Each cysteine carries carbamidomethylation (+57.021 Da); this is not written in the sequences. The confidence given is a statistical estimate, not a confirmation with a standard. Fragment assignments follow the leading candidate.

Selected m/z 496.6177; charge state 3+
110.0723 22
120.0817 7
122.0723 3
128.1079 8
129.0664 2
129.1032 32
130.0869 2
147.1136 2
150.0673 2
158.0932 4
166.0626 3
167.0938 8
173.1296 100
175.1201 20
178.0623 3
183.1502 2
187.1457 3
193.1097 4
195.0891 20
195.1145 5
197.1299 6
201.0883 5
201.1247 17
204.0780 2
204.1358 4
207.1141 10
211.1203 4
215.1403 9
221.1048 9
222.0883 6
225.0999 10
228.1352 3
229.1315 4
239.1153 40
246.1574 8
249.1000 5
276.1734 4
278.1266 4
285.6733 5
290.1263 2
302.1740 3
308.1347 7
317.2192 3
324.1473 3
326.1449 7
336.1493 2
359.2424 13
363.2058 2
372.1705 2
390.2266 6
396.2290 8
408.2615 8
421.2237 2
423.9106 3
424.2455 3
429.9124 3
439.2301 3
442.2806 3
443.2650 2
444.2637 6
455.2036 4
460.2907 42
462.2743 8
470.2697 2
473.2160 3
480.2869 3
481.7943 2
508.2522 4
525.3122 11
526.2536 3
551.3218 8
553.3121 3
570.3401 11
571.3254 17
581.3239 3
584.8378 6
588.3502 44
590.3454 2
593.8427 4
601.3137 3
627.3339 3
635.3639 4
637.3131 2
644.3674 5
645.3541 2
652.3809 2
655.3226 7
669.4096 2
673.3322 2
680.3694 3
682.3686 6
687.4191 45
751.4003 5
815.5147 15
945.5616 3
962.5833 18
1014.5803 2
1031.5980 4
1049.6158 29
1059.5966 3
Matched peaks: y1 +R = 175.1201, y2 +A = 246.1574, y3 +L = 359.2424, y4 +T = 460.2907, y5 +Q = 588.3502, y6 +V = 687.4191, y7 +K = 815.5147, y7^2 = 408.2615, y8 +F = 962.5833, y8^2 = 481.7943, y9 +S = 1049.6158, y9^2 = 525.3122, y10^2 +H = 593.8427, y10^3 = 396.2290, y11^2 +T = 644.3674, y11^3 = 429.9124, b2 +SI = 201.1247, b3 +T = 302.1740, b4 +H = 439.2301, b6 +SF = 673.3322, y1-17 = 158.0932, y2-17 = 229.1315, y4-18 = 442.2806, y4-17 = 443.2650, y5-18 = 570.3401, y5-17 = 571.3254, y5-18^2 = 285.6733, y6-18 = 669.4096, y8-17 = 945.5616, y9-18 = 1031.5980, y10-18^2 = 584.8378, y11-18^2 = 635.3639, b4-18 = 421.2237, b5-18 = 508.2522, b6-18 = 655.3226, a2 = 173.1296, internal-IT-28 = 187.1457, internal-IT-18 = 197.1299, internal-TH-28 = 211.1203, internal-IT = 215.1403, internal-TH-18 = 221.1048, internal-HS = 225.0999, internal-VQ = 228.1352, internal-TH = 239.1153, internal-FK = 276.1734, internal-SFK = 363.2058, internal-HSF = 372.1705, internal-SFKV = 462.2743, internal-THSF = 473.2160, H immonium = 110.0723, F immonium = 120.0817
Suggested sequence: SITHSFKVQTLAR
Match confidence: 0.99
Alternatives: none in contention
Molecular formula: C66H110N20O19
Precursor error: +3.8 ppm
Bonds covered: 11 of 12
From protein: Phytanoyl-CoA dioxygenase domain-containing protein 1 (PHYHD1, Q5SRE7)
Protein's organism: Homo sapiens
Order taken from the database: S1-I2

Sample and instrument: Sample: Homo sapiens. Digestion of the proteins employed trypsin. For these spectra the fragmentation method was HCD.